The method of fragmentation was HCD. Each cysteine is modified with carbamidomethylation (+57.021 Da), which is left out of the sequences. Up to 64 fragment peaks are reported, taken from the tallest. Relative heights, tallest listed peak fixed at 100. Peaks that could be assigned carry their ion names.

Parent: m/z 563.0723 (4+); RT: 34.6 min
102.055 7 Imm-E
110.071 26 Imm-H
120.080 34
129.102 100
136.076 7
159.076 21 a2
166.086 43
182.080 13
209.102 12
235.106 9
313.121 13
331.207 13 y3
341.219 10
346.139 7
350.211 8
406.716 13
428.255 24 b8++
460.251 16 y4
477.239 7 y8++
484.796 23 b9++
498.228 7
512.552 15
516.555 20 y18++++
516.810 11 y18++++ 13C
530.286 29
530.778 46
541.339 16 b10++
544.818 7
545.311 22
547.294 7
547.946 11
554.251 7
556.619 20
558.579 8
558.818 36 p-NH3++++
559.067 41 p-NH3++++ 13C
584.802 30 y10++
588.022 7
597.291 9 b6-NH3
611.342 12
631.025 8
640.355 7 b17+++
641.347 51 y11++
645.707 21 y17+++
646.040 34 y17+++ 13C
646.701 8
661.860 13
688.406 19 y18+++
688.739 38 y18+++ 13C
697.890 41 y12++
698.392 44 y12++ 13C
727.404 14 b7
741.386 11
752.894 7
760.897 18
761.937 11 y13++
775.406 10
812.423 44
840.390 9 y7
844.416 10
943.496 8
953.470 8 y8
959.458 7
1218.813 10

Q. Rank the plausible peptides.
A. GEKGKNIKIISKIENHEGVR - confident, 99%